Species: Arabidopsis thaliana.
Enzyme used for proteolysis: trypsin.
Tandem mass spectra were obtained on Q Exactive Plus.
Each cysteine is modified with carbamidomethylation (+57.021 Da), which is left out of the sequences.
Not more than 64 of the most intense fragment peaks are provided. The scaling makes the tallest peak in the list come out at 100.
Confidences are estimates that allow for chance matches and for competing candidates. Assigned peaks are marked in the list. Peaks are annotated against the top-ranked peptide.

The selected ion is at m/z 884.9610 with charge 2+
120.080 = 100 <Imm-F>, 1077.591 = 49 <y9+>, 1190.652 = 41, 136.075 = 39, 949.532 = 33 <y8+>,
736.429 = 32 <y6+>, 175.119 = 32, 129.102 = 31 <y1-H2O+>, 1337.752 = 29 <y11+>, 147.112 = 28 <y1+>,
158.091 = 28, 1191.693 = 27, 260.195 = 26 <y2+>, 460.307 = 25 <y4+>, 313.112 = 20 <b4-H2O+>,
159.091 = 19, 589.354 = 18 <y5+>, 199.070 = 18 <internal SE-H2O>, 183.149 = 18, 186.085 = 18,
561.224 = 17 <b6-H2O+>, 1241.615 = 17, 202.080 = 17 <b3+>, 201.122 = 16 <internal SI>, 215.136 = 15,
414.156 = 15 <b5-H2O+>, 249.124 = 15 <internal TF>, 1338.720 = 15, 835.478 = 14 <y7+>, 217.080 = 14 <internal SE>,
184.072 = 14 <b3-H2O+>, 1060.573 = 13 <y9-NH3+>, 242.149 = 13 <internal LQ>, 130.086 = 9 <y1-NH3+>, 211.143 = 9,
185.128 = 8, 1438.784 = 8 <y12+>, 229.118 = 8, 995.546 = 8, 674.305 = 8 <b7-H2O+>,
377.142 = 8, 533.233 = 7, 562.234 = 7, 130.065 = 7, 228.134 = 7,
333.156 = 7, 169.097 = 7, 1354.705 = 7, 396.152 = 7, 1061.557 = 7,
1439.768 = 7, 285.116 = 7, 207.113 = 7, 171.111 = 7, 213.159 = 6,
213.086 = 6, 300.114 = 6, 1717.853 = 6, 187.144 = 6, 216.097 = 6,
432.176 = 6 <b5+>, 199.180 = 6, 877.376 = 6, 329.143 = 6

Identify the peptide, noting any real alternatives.
GGSETFLQNVFESILK
P(correct): 0.99

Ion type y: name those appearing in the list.
y1, y2, y4, y5, y6, y7, y8, y9, y11 and y12.

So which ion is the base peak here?
The ion Imm-F accounts for m/z 120.080: the immonium ion of phenylalanine.